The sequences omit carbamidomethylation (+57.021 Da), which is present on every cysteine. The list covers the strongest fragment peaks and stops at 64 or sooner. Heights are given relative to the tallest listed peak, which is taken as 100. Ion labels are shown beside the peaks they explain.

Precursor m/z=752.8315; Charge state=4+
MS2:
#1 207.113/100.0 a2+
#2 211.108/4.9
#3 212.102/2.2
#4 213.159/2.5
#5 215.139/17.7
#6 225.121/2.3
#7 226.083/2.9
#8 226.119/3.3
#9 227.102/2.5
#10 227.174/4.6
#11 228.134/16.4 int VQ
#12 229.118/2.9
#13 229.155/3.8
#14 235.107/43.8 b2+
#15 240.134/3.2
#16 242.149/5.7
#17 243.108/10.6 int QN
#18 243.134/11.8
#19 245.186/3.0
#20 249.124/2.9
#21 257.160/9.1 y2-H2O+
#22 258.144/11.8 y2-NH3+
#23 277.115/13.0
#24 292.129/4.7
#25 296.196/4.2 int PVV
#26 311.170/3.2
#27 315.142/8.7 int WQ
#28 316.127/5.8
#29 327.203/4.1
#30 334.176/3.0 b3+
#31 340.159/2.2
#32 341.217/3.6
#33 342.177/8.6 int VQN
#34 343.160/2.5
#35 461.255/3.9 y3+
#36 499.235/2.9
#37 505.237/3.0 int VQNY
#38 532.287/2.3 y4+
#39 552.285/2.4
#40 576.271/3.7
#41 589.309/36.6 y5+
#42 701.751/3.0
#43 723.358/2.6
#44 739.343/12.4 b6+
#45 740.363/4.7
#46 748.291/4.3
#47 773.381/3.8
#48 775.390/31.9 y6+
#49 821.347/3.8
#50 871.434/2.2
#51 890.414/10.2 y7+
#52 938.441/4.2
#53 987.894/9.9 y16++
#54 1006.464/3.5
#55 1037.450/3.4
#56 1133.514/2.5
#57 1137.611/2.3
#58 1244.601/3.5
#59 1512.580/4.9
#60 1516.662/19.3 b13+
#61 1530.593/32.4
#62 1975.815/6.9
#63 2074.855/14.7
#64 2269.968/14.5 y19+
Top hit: SFVQNYPVVSIEDPFDQDDWGAWQK with a calcium ion in place of two protons (+37.947 Da); the site is not settled (prob. 90%)
Protein: Alpha-enolase (Eno1, P17182); Position in protein: 282-306; Precursor neutral mass: 3007.297 Da

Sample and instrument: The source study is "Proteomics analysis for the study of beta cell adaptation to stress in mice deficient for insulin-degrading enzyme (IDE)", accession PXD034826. Source organism: Mus musculus. Sample conditions: strain: NOD; material: pancreatic islets. Protein digestion was performed with trypsin. Instrument: timsTOF. Multiply charged fragments may be listed at their singly charged m/z, since the data were charge-deconvoluted.